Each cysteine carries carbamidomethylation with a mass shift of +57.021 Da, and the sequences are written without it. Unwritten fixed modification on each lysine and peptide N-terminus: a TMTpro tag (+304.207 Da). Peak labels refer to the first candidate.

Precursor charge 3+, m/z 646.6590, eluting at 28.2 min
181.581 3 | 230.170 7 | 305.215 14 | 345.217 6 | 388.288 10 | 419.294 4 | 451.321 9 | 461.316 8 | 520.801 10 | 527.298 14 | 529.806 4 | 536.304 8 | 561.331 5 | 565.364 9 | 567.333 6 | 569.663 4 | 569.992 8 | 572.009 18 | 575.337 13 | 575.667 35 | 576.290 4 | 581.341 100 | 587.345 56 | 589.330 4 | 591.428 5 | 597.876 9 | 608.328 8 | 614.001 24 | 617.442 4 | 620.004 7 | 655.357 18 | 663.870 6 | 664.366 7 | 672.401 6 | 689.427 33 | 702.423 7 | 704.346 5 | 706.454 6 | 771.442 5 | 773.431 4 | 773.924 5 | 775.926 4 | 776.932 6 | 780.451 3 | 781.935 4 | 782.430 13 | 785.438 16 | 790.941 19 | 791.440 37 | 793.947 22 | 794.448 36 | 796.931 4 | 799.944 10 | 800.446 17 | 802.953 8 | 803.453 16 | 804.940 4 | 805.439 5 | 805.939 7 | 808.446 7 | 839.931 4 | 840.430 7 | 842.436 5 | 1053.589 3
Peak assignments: {"intact tag": 305.215, "b(3)(2+)": 345.217, "y(1)": 451.321, "b(1)": 461.316, "y(2)": 565.364, "y(7)-98(2+)": 576.290, "precursor-98(3+)": 614.001, "b(3)-17": 672.401, "b(3)": 689.427, "y(3)": 702.423, "y(4)-98": 771.442}
Sequence: RIDS(+79.97)RGS(+79.97)HNK (prob. 90%)
PTMs: phosphorylation on S4 and phosphorylation on S7
Precursor mass error: +1.1 ppm
Share of listed intensity explained: 16%
Backbone bonds with an ion: 5 of 9
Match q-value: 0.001
Source protein: NTF2 domain-containing protein (PF3D7_1423700, Q8ILL5)
Residues: 550-559
Species: Plasmodium falciparum
Stretches of unproven order: I2-D3, S4-S7

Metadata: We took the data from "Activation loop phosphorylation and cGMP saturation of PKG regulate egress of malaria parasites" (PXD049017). The sample was obtained from Plasmodium falciparum 3D7. Peptides were generated by digestion with trypsin. Fragmentation: HCD; instrument: Orbitrap Eclipse.